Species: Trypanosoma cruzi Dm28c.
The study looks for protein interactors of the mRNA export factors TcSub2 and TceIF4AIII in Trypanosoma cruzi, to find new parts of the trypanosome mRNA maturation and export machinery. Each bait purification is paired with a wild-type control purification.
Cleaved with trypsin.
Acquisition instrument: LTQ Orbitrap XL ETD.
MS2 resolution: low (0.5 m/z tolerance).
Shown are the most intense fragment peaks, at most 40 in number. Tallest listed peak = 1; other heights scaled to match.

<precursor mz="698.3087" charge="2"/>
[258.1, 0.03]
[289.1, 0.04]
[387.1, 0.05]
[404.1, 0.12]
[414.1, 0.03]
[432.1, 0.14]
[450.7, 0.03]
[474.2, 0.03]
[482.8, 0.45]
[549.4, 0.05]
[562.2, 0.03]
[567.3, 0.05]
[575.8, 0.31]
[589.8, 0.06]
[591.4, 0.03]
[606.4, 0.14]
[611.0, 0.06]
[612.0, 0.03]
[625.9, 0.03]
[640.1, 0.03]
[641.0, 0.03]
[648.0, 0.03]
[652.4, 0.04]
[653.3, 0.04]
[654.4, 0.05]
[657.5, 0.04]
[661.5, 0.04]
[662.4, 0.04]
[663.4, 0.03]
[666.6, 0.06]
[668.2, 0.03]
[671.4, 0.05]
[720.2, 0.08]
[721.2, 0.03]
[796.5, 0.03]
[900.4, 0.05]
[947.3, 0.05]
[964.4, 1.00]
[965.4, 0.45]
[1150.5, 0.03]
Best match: SSAWPM[Oxidation]NGPYGGR, probability 0.99
Elemental formula: C60H86N18O19S | Calculated mass: 1394.6037 Da | Mass error: -0.6 ppm | Explained intensity: 74% | Cleavages seen: 6 of 12 | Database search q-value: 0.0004 | Residues whose order the peaks leave open: S1-A3, P5-M6, P9-Y10, G11-R13
Peaks accounted for:
* 289.1 = y3
* 404.1 = a4
* 414.1 = b4-H2O
* 432.1 = b4
* 482.8 = y9++
* 549.4 = y5
* 575.8 = y10++
* 606.4 = y6
* 720.2 = y7
* 721.2 = y7 isotope
* 947.3 = y9-NH3
* 964.4 = y9
* 965.4 = y9 isotope
* 1150.5 = y10